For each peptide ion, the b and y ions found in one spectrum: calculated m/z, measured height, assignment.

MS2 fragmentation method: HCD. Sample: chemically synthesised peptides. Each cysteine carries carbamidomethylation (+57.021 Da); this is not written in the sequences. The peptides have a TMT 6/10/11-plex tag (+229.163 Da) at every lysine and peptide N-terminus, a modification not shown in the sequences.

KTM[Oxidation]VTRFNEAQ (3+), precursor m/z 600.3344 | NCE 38
147.076 = 999 y1
218.114 = 300 y2
294.218 = 410 b1 2+
344.742 = 250 b2 2+
418.259 = 80 b3 2+
467.793 = 110 b4 2+
518.317 = 160 b5 2+
587.428 = 40 b1
726.924 = 80 b8 2+
764.369 = 190 y6
791.445 = 669 b9 2+
826.963 = 70 b10 2+
865.416 = 100 y7
964.485 = 90 y8
1212.568 = 40 y10

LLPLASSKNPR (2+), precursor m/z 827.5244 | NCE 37
175.119 = 70 y1
272.172 = 70 y2
343.254 = 729 b1
386.215 = 30 y3
456.338 = 619 b2
553.391 = 20 b3
599.859 = 140 y9 2+
634.921 = 10 b8 2+
656.401 = 100 y10 2+
666.475 = 50 b4
691.942 = 50 b9 2+
737.512 = 40 b5
743.473 = 20 y4
824.544 = 20 b6
830.505 = 40 y5
911.576 = 10 b7
917.537 = 80 y6
988.574 = 70 y7
1101.658 = 60 y8
1198.711 = 999 y9
1311.795 = 260 y10
1382.877 = 30 b9

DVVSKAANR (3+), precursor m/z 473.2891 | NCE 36
175.119 = 999 y1
345.197 = 410 b1
360.199 = 70 y3
431.236 = 80 y4
438.267 = 120 y6 2+
444.266 = 500 b2
487.801 = 140 y7 2+
494.316 = 559 b5 2+
529.834 = 519 b6 2+
537.335 = 659 y8 2+
543.334 = 240 b3
565.353 = 440 b7 2+
622.374 = 769 b8 2+
630.366 = 899 b4
875.526 = 120 y6
974.594 = 80 y7

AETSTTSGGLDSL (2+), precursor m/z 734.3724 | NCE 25
132.102 = 171 y1
219.134 = 592 y2
334.161 = 210 y3
618.330 = 224 b4
719.377 = 710 b5
820.425 = 842 b6
907.457 = 592 b7
964.478 = 302 b8
1021.500 = 999 b9
1134.584 = 578 b10
1249.611 = 434 b11

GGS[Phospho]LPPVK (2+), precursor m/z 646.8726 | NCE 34
287.192 = 60 b1
335.228 = 40 y4 2+
344.213 = 140 b2
376.276 = 350 y1
475.344 = 30 y2
511.211 = 50 b3
572.397 = 250 y3
624.296 = 20 b4
669.450 = 999 y4
782.534 = 170 y5
917.469 = 20 b7